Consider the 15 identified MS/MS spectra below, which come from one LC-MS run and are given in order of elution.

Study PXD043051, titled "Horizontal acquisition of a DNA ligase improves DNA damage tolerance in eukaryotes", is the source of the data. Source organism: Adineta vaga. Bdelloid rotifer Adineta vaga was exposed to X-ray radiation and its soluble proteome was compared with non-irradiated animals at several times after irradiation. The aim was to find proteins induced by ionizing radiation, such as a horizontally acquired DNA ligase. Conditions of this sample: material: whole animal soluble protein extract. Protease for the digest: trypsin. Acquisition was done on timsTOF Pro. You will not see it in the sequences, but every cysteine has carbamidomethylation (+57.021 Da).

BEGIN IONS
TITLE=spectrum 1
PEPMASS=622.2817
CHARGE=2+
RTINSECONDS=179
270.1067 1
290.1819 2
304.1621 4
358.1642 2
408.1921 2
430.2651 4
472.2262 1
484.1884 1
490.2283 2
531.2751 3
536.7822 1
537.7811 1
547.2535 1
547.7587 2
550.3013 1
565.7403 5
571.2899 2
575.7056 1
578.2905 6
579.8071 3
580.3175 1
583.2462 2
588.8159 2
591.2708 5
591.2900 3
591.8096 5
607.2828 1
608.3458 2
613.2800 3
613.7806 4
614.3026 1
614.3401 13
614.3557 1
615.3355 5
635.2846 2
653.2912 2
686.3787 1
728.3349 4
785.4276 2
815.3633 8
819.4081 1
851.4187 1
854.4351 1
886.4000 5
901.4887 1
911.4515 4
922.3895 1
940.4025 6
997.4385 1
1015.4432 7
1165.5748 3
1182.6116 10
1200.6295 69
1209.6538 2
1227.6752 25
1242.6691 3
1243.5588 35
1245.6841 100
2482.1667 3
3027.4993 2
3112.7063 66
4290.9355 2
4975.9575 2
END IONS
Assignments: {"y2": 304.16, "b3": 358.16, "y7²⁺": 408.19, "y4": 490.23, "y10²⁺": 565.74, "y5": 591.27, "precursor-H2O²⁺": 613.28, "precursor-H2O²⁺ 13C": 613.78, "b6-H2O": 635.28, "b6": 653.29, "y6": 728.33, "y7": 815.36, "y8": 886.40, "b9-H2O": 922.39, "b9": 940.40, "y9-H2O": 997.44, "y9": 1015.44, "precursor": 1243.56}
Matches:
1) LDEASHTADER	fairly confident
PTMs: none; Formula: C49H78N16O22

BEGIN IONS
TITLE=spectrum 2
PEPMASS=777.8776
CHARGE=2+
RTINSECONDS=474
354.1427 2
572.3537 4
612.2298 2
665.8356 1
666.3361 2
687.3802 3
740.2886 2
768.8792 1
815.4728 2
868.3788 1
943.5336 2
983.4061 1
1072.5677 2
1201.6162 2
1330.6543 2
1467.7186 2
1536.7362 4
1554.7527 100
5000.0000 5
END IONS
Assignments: {"b3": 354.14, "y5": 572.35, "b5": 612.23, "y11²⁺": 665.84, "y11²⁺ 13C": 666.34, "y6": 687.38, "b6": 740.29, "precursor-H2O²⁺": 768.88, "y7": 815.47, "b7": 868.38, "y8": 943.53, "b8": 983.41, "y9": 1072.57, "y10": 1201.62, "y11": 1330.65, "y12": 1467.72, "precursor": 1554.75}
Matches:
1) SHEEEQKDLGQVR	confident
PTMs: none; Formula: C63H103N21O25

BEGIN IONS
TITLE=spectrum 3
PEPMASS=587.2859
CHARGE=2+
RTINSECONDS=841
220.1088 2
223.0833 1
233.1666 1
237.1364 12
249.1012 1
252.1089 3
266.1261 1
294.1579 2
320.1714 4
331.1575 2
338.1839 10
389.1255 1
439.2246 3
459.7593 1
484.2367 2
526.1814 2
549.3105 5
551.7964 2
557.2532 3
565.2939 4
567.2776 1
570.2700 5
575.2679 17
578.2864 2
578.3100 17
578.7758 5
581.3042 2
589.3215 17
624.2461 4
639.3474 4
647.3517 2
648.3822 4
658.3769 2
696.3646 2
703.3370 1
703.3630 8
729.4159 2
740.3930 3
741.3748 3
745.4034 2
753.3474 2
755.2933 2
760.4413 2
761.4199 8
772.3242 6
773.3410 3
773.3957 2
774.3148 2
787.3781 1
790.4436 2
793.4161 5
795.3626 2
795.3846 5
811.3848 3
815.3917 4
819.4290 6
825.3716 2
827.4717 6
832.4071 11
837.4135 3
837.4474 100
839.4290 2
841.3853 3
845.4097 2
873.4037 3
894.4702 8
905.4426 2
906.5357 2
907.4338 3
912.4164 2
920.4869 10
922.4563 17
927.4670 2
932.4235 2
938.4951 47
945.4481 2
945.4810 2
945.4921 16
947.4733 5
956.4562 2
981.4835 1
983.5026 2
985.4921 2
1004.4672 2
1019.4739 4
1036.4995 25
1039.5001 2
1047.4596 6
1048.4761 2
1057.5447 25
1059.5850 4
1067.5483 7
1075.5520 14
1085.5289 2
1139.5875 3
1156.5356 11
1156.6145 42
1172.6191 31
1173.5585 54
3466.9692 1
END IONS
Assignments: {"b2": 252.11, "b4": 526.18, "y4": 549.31, "y5": 648.38, "y6-NH3": 745.40, "b6-NH3": 755.29, "b6": 772.32, "y7": 922.46, "y8-NH3": 1019.47, "y8": 1036.50, "precursor": 1173.56}
Matches:
1) HNCNVFINR	fairly confident
PTMs: only the fixed ones; Formula: C49H76N18O14S
Likely co-fragmented peptide: VHTPTTTVYR/2 at m/z 587.82, with b2 237.14, b3 338.18, y5 639.35, y6 740.39, b8 837.45, y8 938.50, y9 1075.55

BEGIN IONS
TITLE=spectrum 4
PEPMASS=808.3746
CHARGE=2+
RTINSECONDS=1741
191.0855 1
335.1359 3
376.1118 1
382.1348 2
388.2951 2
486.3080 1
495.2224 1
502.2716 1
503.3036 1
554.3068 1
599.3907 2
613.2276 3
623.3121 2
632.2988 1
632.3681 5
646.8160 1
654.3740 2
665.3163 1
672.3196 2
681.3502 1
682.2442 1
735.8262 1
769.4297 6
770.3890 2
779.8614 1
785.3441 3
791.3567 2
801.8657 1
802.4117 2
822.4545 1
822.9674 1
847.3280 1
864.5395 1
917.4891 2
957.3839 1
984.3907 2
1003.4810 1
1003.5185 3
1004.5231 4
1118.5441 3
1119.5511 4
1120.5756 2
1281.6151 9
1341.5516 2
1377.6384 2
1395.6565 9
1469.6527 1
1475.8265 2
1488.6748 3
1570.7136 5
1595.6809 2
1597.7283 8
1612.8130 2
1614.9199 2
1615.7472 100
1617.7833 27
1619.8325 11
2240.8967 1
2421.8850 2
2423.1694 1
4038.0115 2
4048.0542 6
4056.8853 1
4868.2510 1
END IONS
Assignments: {"b3": 335.14, "internal HED": 382.13, "y3": 388.30, "internal HEDL": 495.22, "y8²⁺": 502.27, "b5": 613.23, "y10-H2O²⁺": 632.30, "y5": 632.37, "b6-H2O": 682.24, "y6": 769.43, "y12²⁺": 779.86, "b7": 847.33, "b8": 984.39, "y8": 1003.52, "y9": 1118.54, "y9 13C": 1119.55, "y10": 1281.62, "b11": 1341.55, "y11-H2O": 1377.64, "y11": 1395.66, "b12": 1469.65, "precursor": 1615.75}
Matches:
1) GYNYDSFHEDLKK	confident
PTMs: none; Formula: C73H102N18O24

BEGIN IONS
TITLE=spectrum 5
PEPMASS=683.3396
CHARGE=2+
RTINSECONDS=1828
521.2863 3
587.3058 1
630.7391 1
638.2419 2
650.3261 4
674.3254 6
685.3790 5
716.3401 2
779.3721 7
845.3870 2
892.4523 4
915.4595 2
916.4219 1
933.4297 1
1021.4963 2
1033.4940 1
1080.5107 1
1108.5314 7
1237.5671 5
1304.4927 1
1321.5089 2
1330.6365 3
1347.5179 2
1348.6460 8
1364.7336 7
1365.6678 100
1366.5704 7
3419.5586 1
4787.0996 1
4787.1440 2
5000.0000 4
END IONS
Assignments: {"y4": 521.29, "b5": 587.31, "y5": 650.33, "precursor-H2O²⁺": 674.33, "b6": 716.34, "y6": 779.37, "b7": 845.39, "y7": 892.45, "b8": 916.42, "y8": 1021.50, "y9": 1108.53, "y10": 1237.57, "precursor": 1365.67}
Matches:
1) KESELEEAFQR	confident
PTMs: none; Formula: C58H92N16O22

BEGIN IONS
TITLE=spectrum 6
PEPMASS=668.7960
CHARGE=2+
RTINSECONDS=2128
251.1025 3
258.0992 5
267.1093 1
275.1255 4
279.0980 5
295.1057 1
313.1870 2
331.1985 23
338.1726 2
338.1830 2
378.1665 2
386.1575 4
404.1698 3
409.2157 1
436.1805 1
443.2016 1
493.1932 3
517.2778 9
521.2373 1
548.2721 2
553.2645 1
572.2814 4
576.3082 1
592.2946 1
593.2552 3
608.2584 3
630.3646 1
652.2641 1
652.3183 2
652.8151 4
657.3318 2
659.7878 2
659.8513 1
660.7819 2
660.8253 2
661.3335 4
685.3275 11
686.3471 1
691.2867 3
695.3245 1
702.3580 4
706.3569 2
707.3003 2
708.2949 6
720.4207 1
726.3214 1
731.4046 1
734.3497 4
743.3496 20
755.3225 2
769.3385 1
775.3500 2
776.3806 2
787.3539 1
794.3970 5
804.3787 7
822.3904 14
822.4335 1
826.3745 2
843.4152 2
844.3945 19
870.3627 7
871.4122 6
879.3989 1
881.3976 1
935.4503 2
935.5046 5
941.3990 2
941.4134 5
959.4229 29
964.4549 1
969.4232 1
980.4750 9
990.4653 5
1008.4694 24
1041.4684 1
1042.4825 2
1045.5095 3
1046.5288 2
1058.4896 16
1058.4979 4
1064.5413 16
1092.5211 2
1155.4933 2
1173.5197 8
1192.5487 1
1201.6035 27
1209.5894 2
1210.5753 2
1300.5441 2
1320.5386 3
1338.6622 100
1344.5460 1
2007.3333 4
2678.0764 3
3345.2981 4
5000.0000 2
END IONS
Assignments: {"a2": 251.10, "b2": 279.10, "y2": 338.18, "b3": 378.17, "y3": 409.22, "internal TGNY": 436.18, "b4": 493.19, "y9-NH3²⁺": 521.24, "y4": 572.28, "precursor-H2O²⁺": 659.79, "y6-NH3": 726.32, "y6": 743.35, "y7": 844.39, "y8-H2O": 941.41, "y8": 959.42, "y9-NH3": 1041.47, "y9": 1058.49, "y10": 1173.52}
Matches:
1) YDVDTGNYAYR	confident
PTMs: none; Formula: C59H81N15O21

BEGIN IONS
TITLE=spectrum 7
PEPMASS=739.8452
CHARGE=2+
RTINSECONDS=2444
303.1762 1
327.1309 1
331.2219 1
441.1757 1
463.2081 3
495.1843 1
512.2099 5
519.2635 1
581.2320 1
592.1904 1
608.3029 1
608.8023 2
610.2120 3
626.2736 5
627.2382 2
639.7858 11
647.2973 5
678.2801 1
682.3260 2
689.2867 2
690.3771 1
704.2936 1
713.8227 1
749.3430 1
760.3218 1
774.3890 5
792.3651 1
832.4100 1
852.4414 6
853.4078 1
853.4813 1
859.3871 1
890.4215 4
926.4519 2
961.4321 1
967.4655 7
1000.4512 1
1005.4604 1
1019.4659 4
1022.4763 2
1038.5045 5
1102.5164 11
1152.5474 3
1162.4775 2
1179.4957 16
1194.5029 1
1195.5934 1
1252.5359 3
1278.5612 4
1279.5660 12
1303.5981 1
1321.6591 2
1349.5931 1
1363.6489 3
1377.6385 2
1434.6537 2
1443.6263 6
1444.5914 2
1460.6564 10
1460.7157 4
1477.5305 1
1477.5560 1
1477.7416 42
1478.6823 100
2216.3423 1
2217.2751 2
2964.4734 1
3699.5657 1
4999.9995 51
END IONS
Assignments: {"y2": 303.18, "b3": 327.13, "b4": 441.18, "y3": 463.21, "b5-NH3": 495.18, "b5": 512.21, "b6-NH3": 610.21, "y4": 626.27, "b6": 627.24, "y11²⁺": 682.33, "y6": 852.44, "b8": 853.41, "y7": 967.47, "y8": 1038.50, "y9": 1152.55, "y11": 1363.65}
Matches:
1) DPNNADLLYCQR	fairly confident
PTMs: only the fixed ones; Formula: C61H95N19O22S

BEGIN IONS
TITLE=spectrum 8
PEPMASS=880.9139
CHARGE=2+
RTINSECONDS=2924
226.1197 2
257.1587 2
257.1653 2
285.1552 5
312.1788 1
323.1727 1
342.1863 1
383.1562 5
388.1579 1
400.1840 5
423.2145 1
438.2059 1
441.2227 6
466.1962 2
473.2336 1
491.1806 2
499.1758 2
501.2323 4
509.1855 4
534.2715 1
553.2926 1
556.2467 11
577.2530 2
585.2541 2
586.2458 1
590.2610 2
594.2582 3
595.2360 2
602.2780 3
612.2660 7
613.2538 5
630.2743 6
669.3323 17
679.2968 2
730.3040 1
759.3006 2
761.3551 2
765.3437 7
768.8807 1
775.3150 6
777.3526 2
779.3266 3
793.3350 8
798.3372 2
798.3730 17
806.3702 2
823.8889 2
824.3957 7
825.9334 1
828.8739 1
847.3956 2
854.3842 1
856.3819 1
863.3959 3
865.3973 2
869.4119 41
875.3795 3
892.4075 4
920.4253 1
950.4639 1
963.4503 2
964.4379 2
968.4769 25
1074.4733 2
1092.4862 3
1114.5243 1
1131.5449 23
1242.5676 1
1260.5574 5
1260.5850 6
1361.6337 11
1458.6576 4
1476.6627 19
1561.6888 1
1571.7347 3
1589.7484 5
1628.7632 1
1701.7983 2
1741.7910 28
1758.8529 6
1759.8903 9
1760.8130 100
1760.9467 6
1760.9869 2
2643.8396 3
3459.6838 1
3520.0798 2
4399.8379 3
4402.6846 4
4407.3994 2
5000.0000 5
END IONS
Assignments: {"a3": 257.16, "b3": 285.16, "y2": 312.18, "b4-NH3": 383.16, "b4": 400.18, "y3-H2O": 423.21, "y3": 441.22, "a5": 473.23, "b5": 501.23, "internal DTEY": 509.19, "y4": 556.25, "a6": 602.28, "b6-H2O": 612.27, "b6-NH3": 613.25, "b6": 630.27, "y5": 669.33, "a7": 765.34, "b7": 793.34, "y6": 798.37, "y14²⁺": 823.89, "y7": 869.41, "b8-NH3": 875.38, "b8": 892.41, "y8-H2O": 950.46, "b9": 963.45, "y8": 968.48, "b10-H2O": 1074.47, "b10": 1092.49, "y9-NH3": 1114.52, "y9": 1131.54, "y10-H2O": 1242.57, "y10": 1260.59, "y11": 1361.63, "y12-H2O": 1458.66, "y12": 1476.66, "y13-H2O": 1571.73, "y13": 1589.75, "y14-H2O": 1628.76, "precursor": 1760.81}
Matches:
1) NGIDTEYVAELDEHR	confident
PTMs: none; Formula: C74H113N21O29

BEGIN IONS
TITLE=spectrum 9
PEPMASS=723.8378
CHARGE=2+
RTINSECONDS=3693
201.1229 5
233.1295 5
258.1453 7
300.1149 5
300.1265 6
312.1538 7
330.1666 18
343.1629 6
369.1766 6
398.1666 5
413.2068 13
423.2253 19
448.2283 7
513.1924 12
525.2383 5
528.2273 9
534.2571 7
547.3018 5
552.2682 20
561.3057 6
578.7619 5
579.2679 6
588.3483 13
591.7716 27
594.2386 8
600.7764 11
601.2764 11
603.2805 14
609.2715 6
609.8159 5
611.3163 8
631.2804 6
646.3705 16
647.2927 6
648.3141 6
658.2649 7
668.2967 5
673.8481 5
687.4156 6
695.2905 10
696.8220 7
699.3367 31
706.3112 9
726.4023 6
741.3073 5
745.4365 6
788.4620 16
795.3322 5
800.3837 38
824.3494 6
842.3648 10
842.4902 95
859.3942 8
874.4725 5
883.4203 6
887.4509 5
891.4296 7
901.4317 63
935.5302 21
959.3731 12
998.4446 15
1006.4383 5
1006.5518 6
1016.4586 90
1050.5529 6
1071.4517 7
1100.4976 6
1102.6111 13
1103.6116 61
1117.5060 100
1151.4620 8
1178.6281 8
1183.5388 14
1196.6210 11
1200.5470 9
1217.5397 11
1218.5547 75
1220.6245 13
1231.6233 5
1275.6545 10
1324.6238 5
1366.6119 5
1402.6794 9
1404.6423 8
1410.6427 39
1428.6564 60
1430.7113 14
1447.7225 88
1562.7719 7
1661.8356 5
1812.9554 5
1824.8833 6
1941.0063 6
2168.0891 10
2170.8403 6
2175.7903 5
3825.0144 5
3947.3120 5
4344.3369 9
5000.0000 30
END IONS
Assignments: {"a2": 201.12, "y2-H2O": 258.15, "b3-H2O": 312.15, "b3": 330.17, "b4-H2O": 413.21, "y3": 423.23, "internal TFEF": 525.24, "b5-H2O": 528.23, "y4-H2O": 534.26, "y4": 552.27, "y10-H2O²⁺": 600.78, "y10-H2O²⁺ 13C": 601.28, "b6": 647.29, "y5": 699.34, "y6": 800.38, "y7-H2O": 883.42, "y7": 901.43, "y8-H2O": 998.44, "b9-H2O": 1006.44, "y8": 1016.46, "y9": 1117.51, "y10-H2O": 1200.55, "y10": 1218.55}
Matches:
1) DLTTDTTFEFEK	confident
PTMs: none; Formula: C64H95N13O25

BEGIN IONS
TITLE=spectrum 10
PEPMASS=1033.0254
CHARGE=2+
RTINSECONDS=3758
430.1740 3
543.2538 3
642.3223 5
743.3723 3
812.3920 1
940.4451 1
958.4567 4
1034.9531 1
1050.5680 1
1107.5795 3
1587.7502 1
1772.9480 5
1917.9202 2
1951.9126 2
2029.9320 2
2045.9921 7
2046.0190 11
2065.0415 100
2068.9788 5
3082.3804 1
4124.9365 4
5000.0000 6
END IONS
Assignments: {"b3": 430.17, "b4": 543.25, "b5": 642.32, "b6": 743.37, "b7-H2O": 812.39, "b8-H2O": 940.45, "b8": 958.46, "y10": 1050.57, "y11": 1107.58, "b15": 1587.75, "y17": 1772.95, "precursor": 2065.04}
Matches:
1) EYHIVTSQGPATTMAFALK	fairly confident
PTMs: none; Formula: C93H145N23O28S

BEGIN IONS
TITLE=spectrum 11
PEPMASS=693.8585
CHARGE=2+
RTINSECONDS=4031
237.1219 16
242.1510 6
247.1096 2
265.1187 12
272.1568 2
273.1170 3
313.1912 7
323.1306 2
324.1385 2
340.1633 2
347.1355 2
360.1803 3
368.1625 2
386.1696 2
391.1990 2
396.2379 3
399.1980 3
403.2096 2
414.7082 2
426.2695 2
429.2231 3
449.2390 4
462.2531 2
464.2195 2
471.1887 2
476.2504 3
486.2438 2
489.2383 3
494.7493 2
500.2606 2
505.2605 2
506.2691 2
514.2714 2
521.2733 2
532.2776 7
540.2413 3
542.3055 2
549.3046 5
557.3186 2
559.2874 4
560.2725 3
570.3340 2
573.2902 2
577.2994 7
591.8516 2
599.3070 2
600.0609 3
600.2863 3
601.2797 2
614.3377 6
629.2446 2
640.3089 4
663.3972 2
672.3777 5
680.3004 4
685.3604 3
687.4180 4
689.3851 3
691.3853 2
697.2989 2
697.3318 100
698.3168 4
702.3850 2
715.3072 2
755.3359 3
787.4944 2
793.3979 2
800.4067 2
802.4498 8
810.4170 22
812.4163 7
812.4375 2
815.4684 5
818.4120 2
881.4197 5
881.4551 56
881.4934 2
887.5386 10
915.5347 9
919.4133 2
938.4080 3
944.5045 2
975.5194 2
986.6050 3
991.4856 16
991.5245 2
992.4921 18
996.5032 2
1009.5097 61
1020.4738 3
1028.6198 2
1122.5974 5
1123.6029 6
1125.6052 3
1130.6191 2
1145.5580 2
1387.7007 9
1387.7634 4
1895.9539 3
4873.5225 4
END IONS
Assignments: {"a2": 237.12, "internal IQ": 242.15, "b2-H2O": 247.11, "b2": 265.12, "y2-NH3": 273.12, "y5-H2O²⁺": 340.16, "internal IQAL": 426.27, "internal YIQA": 476.25, "b4-NH3": 489.24, "y8²⁺": 505.26, "a5": 549.30, "b5-H2O": 559.29, "b5-NH3": 560.27, "b5": 577.30, "b6-H2O": 672.38, "y5-NH3": 680.30, "y5": 697.33, "y6-NH3": 793.40, "y6": 810.42, "y7": 881.46, "y8-NH3": 992.49, "y8": 1009.51, "y9": 1122.60, "y9 13C": 1123.60}
Matches:
1) TYIQALPYFDR	confident
PTMs: none; Formula: C66H95N15O18

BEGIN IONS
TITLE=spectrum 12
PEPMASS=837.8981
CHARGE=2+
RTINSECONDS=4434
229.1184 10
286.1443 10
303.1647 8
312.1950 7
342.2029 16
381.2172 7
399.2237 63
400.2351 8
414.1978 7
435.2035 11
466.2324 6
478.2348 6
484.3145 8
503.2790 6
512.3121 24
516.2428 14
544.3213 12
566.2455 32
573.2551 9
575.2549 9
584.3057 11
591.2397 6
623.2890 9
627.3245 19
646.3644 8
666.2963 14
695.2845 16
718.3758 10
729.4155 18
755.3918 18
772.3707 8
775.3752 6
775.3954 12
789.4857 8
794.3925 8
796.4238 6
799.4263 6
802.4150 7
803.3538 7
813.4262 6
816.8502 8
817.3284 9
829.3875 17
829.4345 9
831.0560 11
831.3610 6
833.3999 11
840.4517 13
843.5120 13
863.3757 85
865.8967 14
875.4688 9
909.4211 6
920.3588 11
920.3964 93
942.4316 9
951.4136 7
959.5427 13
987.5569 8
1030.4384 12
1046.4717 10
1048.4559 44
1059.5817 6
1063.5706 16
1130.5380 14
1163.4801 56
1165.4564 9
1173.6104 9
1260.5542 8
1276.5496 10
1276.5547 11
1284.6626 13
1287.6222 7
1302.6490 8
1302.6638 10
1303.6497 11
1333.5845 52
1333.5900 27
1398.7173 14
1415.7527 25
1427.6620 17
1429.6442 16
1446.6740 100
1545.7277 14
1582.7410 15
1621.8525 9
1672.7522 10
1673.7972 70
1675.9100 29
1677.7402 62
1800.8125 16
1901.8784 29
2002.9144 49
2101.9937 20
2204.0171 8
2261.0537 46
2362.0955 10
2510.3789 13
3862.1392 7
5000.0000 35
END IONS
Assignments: {"b2": 229.12, "b3": 342.20, "b4-H2O": 381.22, "b4": 399.22, "internal GLDQ": 414.20, "y3": 435.20, "a5": 484.31, "b5": 512.31, "y4": 566.25, "y5": 695.28, "b7": 755.39, "precursor-NH3²⁺": 829.39, "y7": 863.38, "y8": 920.40, "y9-H2O": 1030.44, "y9": 1048.46, "y10": 1163.48, "y12": 1333.59, "y13-NH3": 1429.64, "y13": 1446.67}
Matches:
1) DIIGLDQGPAEMMER	confident
PTMs: none; Formula: C69H115N19O25S2
Likely co-fragmented peptide: FIIENTDLSVANAIR/2 at m/z 838.45, with y5 544.32, b6 718.38, b7 833.40, y10 1059.58, y12 1302.66, y13 1415.75

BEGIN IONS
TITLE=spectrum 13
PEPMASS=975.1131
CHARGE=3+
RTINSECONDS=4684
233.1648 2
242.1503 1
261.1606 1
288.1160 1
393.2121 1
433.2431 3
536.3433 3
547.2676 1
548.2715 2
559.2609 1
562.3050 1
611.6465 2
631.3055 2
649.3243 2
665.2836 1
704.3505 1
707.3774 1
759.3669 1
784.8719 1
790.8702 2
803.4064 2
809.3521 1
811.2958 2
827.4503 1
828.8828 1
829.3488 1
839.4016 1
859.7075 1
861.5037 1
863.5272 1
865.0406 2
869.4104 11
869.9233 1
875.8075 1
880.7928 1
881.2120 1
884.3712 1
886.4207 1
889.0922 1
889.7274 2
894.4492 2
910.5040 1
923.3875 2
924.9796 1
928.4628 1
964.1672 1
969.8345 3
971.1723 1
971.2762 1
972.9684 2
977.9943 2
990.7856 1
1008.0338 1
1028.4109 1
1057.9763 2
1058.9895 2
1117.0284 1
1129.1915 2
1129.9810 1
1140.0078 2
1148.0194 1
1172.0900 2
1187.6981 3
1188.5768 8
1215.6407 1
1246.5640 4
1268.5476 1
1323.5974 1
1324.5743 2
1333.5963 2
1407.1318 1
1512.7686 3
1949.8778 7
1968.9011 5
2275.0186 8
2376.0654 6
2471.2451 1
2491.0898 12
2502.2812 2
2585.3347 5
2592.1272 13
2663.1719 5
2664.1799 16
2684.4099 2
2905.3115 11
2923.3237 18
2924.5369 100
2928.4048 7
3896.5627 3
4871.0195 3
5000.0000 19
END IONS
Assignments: {"a2": 233.16, "b2": 261.16, "b4": 433.24, "b5": 548.27, "b6-H2O": 631.31, "b6": 649.32, "b7": 809.35, "y8": 894.45, "y19": 2275.02, "y20": 2376.07, "y21": 2491.09, "y22": 2592.13, "y23": 2663.17, "precursor": 2923.32}
Matches:
1) LFATDTCFDICNQALQMHGGYGYIK	fairly confident
PTMs: only the fixed ones; Formula: C129H191N33O39S3
Likely co-fragmented peptide: IQVLQNMIHCADLSNPTKPLDIYIK/3 at m/z 975.52, with b2 242.15, y4 536.34, b7 827.45, y21 2471.25, b22 2502.28

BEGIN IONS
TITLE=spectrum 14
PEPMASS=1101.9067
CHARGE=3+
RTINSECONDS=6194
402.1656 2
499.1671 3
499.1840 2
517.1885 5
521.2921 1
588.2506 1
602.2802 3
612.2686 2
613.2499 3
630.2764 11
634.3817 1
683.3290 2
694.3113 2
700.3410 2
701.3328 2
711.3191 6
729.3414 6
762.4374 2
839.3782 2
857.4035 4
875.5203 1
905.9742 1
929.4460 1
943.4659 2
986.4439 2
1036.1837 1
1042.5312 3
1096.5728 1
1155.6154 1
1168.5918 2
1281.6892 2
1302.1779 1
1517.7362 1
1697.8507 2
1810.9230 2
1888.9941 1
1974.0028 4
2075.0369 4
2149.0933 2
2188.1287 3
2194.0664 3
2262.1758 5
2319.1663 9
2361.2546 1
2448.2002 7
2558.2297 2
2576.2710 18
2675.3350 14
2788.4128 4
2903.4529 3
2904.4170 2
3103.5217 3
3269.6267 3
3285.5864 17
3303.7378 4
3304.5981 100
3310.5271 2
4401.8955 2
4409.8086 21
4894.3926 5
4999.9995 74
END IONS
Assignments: {"y5": 521.29, "b5": 588.25, "y6": 634.38, "b6-H2O": 683.33, "b6": 701.33, "y7": 762.44, "y8": 875.52, "b8": 943.47, "b9": 1042.53, "b10": 1155.62, "y25²⁺": 1302.18, "y21": 2149.09, "y22": 2262.18, "y23": 2361.25}
Matches:
1) EIEDTILEVLSSSAGNLLENETAIQILSSSK	fairly confident
PTMs: none; Formula: C141H239N35O55
Likely co-fragmented peptide: SNAEDIVQEMLTYLETADYTIREEMVLK/3 at m/z 1102.21, with b4 402.17, b5 517.19, b6 630.28, b7 729.34, b8 857.40, b9 986.44, y10 1281.69, y14 1697.85, y15 1810.92, y16 1974.00, y17 2075.04, y18 2188.13, y19 2319.17, y20 2448.20, y21 2576.27, y22 2675.34, y23 2788.41, y24 2903.45, y26 3103.52

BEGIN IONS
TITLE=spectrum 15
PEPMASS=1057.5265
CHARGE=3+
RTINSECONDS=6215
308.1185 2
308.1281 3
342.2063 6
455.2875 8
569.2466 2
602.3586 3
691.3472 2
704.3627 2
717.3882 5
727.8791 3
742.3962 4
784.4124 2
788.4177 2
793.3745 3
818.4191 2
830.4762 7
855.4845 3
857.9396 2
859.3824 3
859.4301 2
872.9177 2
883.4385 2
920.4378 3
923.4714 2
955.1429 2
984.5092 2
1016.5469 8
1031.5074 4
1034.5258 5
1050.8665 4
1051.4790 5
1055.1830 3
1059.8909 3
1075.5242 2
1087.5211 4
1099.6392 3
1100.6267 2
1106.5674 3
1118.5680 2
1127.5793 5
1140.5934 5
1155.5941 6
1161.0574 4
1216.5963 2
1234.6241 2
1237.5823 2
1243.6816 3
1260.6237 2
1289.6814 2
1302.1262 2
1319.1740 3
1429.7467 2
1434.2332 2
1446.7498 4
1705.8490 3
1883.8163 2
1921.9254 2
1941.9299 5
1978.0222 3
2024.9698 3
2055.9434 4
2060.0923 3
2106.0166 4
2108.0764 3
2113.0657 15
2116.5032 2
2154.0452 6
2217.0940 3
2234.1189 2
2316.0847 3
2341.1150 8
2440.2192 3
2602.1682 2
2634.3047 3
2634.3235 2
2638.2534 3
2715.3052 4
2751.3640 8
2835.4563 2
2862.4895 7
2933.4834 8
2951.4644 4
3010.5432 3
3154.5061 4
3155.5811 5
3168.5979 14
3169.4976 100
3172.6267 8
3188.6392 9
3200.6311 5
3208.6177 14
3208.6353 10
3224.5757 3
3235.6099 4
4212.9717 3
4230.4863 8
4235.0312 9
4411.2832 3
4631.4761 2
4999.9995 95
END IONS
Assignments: {"y3": 308.13, "b3": 342.21, "b4": 455.29, "b5": 602.36, "b6": 717.39, "y13²⁺": 727.88, "y7": 742.40, "y14²⁺": 784.41, "b7": 830.48, "y8": 855.48, "y9": 984.51, "b8": 1016.55, "b20": 2316.08, "y21": 2341.12, "b26-NH3": 2933.48}
Matches:
1) LDIIFDLWDVSNDGLLDQNELAHLISAM	fairly confident
PTMs: none; Formula: C142H220N34O46S